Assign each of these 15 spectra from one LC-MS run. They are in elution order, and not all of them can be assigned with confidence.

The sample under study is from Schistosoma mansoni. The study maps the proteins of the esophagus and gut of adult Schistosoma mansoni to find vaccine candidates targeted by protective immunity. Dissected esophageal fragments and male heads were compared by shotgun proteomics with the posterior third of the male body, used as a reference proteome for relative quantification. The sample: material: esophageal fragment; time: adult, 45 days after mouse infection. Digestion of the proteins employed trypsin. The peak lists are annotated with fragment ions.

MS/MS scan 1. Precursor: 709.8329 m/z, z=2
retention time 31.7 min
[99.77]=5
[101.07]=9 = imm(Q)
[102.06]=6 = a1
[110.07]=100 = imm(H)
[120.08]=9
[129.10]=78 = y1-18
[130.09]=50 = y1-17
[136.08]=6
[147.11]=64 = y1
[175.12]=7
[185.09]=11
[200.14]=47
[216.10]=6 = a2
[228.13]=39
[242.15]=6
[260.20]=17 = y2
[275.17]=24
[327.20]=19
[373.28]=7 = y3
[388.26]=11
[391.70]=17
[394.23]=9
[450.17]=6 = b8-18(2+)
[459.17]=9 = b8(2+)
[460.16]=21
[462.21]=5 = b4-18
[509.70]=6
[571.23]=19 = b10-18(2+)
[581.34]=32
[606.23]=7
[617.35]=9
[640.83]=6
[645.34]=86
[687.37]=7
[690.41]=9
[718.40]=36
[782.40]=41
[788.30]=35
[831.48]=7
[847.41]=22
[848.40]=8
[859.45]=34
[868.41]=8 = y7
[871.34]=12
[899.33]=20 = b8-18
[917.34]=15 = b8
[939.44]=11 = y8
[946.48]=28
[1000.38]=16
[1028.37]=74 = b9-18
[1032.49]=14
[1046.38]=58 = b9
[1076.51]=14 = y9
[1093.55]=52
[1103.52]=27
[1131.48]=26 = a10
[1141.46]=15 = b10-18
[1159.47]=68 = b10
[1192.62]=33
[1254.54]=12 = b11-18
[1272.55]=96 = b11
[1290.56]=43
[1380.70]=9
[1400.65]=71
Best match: ENVHAAQEELLK plus a calcium ion in place of two protons (+37.947 Da), site not determined
How sure: 90%

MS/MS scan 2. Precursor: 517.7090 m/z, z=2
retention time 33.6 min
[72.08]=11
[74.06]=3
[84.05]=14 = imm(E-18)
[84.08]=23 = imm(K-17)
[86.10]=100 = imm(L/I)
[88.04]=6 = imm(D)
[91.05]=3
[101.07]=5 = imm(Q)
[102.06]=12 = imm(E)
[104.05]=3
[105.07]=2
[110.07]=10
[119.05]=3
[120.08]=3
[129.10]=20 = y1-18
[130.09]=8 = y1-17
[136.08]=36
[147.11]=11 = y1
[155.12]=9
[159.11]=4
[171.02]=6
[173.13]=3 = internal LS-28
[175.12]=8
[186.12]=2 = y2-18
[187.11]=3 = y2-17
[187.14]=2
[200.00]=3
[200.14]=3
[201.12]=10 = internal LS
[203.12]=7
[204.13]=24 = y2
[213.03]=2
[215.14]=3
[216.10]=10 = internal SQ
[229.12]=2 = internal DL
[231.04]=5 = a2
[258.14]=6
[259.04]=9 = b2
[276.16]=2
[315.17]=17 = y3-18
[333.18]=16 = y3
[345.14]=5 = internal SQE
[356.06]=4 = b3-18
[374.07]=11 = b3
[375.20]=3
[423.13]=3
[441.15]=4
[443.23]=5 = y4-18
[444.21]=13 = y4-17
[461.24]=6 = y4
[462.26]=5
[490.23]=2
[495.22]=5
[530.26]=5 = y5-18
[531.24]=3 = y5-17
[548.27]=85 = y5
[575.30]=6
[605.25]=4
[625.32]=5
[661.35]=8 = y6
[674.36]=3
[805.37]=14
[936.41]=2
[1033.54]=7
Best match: C(pyrocam)DDLSQEGK
How sure: 75%

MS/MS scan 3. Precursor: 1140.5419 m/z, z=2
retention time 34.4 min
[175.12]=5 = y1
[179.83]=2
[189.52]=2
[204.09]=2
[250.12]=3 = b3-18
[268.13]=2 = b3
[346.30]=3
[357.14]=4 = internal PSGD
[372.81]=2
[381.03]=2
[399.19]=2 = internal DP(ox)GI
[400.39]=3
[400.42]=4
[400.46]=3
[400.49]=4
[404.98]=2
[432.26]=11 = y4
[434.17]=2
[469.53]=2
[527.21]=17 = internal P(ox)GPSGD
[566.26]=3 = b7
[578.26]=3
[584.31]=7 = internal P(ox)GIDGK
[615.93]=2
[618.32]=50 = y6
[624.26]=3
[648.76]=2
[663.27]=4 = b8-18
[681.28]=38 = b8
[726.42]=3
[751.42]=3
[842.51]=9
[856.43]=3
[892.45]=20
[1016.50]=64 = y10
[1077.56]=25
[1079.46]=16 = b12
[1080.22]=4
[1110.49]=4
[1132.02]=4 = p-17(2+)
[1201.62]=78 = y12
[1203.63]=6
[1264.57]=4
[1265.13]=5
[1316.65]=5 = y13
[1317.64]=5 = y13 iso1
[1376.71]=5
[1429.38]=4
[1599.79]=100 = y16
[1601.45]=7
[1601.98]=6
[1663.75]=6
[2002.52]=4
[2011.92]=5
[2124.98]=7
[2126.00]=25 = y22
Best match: GPP(ox)GPSGDP(ox)GIDGKP(ox)GLDGESGLR
How sure: 40%

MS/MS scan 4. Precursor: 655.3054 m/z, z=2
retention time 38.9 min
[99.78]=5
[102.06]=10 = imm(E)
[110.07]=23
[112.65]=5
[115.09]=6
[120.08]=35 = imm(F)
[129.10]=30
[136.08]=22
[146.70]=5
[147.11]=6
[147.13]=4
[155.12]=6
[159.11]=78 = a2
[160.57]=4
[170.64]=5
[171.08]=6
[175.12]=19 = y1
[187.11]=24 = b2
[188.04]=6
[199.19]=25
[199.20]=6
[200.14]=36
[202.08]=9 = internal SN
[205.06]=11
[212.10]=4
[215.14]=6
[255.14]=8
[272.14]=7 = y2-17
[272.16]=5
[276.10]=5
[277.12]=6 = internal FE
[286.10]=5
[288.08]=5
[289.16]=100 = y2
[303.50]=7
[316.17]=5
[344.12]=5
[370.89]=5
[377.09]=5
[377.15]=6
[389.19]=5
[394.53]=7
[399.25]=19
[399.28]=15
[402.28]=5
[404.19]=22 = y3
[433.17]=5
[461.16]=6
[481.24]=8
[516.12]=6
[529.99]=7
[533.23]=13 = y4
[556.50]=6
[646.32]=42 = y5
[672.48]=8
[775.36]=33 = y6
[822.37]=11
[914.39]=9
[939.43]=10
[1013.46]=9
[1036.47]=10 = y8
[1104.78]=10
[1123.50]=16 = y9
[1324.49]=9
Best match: SVSNFEIEN(deam)NR
How sure: 98%
Chemical formula: C54H84N16O22

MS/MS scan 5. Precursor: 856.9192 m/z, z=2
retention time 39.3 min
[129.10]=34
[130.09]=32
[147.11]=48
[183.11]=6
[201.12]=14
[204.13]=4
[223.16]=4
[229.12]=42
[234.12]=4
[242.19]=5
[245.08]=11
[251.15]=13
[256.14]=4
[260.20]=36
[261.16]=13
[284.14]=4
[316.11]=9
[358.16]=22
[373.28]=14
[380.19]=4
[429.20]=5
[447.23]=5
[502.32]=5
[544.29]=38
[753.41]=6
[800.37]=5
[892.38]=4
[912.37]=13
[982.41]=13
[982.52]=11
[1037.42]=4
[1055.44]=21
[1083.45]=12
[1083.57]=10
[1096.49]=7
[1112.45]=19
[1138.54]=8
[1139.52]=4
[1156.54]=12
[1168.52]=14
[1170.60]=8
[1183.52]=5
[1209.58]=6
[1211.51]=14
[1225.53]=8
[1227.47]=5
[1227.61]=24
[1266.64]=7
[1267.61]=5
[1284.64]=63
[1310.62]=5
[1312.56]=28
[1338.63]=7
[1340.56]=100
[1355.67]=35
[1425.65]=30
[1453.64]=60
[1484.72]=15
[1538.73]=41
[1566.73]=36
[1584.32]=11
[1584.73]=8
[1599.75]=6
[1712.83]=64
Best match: no confident match

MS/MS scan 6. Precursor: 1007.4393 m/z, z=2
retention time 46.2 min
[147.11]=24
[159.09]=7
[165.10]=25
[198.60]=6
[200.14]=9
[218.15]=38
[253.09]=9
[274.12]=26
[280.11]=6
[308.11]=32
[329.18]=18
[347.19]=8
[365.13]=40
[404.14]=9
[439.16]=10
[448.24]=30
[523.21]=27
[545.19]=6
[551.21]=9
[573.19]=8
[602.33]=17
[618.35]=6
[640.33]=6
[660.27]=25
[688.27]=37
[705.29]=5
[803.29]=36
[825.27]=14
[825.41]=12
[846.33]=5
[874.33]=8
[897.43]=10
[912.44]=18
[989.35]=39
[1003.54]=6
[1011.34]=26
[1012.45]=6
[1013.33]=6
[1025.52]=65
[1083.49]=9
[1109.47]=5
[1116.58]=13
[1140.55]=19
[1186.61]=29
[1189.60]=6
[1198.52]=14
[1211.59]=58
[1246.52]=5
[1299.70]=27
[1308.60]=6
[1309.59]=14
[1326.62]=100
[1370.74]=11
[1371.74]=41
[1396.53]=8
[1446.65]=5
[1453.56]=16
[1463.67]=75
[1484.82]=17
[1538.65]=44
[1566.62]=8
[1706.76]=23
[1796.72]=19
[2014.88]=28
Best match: unassigned

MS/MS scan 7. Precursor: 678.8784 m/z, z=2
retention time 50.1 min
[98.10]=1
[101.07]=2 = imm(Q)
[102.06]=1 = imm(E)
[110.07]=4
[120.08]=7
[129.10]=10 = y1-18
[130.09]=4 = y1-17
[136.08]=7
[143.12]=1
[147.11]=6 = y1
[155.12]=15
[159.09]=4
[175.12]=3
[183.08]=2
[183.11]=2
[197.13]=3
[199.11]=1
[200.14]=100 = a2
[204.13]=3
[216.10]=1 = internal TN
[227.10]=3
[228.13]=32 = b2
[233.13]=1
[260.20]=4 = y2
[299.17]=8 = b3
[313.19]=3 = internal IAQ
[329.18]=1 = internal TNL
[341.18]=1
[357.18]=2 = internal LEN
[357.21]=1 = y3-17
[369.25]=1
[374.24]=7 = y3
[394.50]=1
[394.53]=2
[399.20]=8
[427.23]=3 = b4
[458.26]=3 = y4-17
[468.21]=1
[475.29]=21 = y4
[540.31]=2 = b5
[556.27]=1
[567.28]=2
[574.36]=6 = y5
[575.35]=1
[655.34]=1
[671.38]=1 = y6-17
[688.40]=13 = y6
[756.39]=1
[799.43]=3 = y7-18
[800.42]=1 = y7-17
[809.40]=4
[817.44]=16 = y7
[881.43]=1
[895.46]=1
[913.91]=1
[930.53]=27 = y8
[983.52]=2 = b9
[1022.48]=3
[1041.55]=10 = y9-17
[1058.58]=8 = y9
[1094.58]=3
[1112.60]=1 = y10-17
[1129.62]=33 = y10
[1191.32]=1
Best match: (cam)-GIAQLENVTNLK
How sure: 65%

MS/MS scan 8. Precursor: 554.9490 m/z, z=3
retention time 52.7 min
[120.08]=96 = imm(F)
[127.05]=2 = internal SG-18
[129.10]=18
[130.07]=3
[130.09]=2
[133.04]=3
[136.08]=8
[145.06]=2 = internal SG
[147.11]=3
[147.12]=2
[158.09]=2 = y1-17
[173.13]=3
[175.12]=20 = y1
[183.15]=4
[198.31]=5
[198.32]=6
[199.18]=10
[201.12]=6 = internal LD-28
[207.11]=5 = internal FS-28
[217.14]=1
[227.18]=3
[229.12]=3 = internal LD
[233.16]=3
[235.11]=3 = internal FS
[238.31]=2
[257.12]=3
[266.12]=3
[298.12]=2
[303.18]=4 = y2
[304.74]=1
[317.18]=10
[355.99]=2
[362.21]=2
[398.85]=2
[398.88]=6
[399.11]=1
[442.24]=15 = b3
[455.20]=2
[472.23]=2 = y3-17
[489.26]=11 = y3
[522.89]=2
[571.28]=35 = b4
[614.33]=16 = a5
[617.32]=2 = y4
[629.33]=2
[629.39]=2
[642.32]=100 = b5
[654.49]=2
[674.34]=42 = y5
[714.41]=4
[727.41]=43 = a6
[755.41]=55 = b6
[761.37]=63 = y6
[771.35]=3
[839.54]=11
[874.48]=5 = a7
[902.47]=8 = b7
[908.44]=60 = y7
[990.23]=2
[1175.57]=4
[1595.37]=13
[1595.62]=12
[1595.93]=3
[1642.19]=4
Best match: (cam)-RLDEAIFSGQWQR
How sure: 70%

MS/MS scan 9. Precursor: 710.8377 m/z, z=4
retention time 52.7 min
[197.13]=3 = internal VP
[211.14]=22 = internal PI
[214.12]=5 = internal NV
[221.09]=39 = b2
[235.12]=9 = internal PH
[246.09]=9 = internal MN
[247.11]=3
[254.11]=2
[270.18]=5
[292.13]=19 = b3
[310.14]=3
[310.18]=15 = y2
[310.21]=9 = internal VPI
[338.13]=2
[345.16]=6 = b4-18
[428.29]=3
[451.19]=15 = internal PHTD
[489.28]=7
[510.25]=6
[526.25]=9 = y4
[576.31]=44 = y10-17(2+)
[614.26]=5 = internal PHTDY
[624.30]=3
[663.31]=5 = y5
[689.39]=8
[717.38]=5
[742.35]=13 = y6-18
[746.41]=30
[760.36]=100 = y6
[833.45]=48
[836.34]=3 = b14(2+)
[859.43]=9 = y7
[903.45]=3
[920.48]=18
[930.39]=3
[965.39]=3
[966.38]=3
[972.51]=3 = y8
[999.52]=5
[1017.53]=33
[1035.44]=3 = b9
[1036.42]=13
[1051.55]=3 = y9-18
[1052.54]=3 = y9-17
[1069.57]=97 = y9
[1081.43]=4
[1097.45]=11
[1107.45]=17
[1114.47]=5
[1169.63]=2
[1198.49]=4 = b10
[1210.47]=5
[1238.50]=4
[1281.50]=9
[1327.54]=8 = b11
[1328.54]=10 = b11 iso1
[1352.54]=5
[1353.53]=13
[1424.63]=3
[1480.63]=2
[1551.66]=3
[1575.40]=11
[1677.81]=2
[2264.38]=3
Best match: GYAAEEEREYEMNVVPIVPHTDYK as its M+1 isotope
How sure: 98%
Chemical formula: C126H187N31O42S

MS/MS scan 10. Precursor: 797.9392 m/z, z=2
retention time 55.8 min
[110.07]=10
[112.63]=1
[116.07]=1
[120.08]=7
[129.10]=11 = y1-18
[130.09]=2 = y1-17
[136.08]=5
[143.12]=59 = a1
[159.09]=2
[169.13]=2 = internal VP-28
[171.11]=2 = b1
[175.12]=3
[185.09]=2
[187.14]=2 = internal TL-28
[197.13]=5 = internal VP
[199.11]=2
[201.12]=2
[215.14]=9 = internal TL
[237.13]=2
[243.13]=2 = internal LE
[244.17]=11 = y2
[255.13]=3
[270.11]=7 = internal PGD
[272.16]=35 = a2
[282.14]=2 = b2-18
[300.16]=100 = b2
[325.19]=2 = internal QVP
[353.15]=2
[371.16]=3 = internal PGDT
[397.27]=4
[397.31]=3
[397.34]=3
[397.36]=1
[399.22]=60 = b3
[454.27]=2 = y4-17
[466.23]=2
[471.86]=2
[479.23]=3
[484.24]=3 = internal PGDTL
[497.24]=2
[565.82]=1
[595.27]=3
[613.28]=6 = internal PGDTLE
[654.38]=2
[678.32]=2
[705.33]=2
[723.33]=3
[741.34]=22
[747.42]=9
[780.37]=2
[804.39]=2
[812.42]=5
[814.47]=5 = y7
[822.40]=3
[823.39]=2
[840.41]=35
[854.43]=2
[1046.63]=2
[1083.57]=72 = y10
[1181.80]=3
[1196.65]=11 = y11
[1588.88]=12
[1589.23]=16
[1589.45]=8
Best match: (cam)-LEVLPGDTLEQVPK
How sure: 40%

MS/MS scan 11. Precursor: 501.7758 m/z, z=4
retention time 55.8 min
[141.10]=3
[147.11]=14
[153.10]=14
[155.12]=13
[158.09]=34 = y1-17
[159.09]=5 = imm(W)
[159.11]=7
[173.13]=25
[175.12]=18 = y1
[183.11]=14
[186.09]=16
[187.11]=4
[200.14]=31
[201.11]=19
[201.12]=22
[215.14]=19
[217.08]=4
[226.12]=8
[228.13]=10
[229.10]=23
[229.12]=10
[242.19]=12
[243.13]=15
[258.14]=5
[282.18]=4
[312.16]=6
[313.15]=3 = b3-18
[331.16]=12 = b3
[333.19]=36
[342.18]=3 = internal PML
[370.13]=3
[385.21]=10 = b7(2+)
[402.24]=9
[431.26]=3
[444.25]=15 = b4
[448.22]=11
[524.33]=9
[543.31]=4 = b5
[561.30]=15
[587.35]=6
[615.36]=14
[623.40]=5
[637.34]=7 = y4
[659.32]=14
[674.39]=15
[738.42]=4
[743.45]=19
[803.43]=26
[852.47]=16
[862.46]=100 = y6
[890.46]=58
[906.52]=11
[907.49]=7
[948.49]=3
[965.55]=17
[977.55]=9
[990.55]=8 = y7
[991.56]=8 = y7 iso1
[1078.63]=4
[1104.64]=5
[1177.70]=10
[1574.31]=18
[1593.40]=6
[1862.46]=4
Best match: SKDIVEPMLKPQWYLR as its M+1 isotope
How sure: 99%
Chemical formula: C93H147N23O24S

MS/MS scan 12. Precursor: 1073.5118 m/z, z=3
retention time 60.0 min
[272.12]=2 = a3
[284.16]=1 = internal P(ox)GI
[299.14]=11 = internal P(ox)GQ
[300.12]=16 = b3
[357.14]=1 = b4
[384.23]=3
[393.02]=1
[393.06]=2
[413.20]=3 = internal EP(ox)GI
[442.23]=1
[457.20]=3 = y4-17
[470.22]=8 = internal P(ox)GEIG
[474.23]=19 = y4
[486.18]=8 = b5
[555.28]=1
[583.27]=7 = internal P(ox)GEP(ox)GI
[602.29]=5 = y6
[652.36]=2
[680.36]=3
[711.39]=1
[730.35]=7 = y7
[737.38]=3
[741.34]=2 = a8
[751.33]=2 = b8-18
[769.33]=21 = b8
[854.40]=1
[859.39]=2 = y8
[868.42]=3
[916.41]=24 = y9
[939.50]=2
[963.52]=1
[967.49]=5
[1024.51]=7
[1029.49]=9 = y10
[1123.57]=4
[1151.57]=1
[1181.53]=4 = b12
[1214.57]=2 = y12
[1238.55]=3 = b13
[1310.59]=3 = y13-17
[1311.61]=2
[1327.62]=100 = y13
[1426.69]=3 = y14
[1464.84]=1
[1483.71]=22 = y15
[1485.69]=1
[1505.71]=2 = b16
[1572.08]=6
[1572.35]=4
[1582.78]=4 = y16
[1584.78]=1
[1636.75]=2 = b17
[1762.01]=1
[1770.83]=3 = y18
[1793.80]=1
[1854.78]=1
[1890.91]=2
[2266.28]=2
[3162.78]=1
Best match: GEP(ox)GEP(ox)GIP(ox)GEIGPIGMVGVP(ox)GQIGEQGAP(ox)GER
How sure: 70%

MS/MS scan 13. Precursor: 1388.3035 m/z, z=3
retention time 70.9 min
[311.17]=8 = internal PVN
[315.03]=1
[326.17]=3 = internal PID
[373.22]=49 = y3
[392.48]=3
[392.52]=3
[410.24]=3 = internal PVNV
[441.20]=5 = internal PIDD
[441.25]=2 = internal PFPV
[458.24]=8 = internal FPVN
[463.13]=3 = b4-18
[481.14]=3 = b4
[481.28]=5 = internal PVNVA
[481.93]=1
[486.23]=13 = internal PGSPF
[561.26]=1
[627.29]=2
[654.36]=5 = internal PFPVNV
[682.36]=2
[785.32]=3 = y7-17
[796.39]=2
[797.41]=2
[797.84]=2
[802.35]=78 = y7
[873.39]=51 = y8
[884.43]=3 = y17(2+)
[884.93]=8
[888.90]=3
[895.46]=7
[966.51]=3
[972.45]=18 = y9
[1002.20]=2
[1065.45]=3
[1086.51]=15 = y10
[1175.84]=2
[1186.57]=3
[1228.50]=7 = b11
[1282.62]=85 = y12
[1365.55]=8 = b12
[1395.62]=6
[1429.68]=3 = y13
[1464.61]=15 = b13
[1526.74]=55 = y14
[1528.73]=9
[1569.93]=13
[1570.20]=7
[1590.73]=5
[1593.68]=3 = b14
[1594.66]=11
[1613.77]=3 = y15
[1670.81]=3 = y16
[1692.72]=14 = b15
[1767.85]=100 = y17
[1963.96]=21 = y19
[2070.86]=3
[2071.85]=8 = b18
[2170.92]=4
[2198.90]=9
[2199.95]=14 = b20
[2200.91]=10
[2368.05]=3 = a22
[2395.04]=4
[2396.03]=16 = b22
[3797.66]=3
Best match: C(pyrocam)SYSPIDDGLHHVEVTYDGAPVPGSPFPVNVAPGC(cam)DPTR
How sure: 70%

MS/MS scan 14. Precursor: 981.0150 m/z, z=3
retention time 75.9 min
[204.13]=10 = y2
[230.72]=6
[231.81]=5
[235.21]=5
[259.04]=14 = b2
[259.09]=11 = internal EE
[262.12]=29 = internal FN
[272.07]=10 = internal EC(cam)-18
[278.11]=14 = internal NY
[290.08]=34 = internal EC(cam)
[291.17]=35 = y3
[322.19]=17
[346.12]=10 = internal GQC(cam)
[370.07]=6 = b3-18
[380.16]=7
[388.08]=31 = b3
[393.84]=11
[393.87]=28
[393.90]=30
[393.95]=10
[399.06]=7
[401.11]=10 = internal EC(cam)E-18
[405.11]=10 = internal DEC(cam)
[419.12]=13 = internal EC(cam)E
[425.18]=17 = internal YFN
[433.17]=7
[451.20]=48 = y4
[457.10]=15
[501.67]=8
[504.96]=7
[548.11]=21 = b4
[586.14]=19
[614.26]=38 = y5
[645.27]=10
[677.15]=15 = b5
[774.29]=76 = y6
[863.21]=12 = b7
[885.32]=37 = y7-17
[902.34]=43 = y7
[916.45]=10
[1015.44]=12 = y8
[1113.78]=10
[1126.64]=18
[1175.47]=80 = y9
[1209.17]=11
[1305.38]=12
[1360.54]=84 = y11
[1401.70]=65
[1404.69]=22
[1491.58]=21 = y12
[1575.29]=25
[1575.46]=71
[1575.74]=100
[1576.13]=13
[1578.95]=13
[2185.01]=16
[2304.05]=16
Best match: C(pyrocam)DEC(cam)EEGYFNYMGQC(cam)LQC(cam)YC(cam)SGK
How sure: 75%

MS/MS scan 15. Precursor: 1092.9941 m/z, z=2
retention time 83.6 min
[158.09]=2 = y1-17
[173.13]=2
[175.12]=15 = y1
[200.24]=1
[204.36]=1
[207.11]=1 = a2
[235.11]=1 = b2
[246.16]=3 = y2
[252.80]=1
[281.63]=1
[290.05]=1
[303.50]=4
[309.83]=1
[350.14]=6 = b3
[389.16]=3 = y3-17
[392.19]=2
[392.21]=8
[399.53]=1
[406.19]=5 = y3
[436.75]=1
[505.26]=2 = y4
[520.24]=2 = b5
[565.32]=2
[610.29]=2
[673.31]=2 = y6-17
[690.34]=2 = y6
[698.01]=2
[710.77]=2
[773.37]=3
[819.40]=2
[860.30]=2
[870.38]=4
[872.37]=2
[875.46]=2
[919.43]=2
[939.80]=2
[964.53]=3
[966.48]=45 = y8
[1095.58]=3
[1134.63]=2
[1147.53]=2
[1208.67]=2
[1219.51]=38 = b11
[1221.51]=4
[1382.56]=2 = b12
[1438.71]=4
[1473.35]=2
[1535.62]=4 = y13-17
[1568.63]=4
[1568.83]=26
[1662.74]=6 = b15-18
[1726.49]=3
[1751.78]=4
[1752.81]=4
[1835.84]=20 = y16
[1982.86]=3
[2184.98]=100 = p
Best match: SFDLGIFNMGDYINAVC(cam)AR, carrying a sodium ion in place of a proton (+21.982 Da) at an undetermined site
How sure: 90%